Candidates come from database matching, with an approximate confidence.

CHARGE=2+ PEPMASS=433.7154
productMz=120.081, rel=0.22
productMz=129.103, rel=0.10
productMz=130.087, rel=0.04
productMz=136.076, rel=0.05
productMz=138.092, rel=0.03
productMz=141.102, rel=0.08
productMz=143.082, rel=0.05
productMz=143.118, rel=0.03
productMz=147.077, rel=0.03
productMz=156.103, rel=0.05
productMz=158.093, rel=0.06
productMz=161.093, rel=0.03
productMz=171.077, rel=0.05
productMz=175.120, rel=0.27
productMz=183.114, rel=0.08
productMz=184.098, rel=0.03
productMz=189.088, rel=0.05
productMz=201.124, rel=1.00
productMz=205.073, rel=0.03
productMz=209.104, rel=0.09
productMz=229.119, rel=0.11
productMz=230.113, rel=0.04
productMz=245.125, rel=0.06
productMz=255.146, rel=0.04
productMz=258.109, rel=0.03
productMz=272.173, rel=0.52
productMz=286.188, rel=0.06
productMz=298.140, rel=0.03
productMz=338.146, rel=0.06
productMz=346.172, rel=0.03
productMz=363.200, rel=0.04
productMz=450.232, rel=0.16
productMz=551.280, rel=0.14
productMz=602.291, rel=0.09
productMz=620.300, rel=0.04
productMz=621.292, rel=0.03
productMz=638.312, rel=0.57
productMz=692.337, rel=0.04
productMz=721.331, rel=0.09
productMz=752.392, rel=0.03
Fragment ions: y1 = 175.120 | y3 = 363.200 | y4 = 450.232 | y5 = 551.280 | y6 = 638.312 | b2 = 229.119 | y1-NH3 = 158.093 | y2-NH3 = 245.125 | y3-NH3 = 346.172 | y6-H2O = 620.300 | y6-NH3 = 621.292 | b3-H2O = 298.140 | a2 = 201.124 | ST-CO internal = 161.093 | ST-H2O internal = 171.077 | ST internal = 189.088
Best hit: DLSTSTSR
Certainty: confident, 99%
Modified residues: none
Calculated mass: 865.4141 Da
Mass error: +2.4 ppm
Backbone bonds with an ion: 5 of 7
Species: Homo sapiens

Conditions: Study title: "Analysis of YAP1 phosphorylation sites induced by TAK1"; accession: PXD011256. The sample comes from Homo sapiens. The sample: strain: HEK293T; material: cells; genotype: Flag-YAP with HA-TAK1 overexpression; extract: anti-Flag immunoprecipitate (YAP). The digest was prepared with trypsin. Acquisition: HCD on LTQ Orbitrap Elite.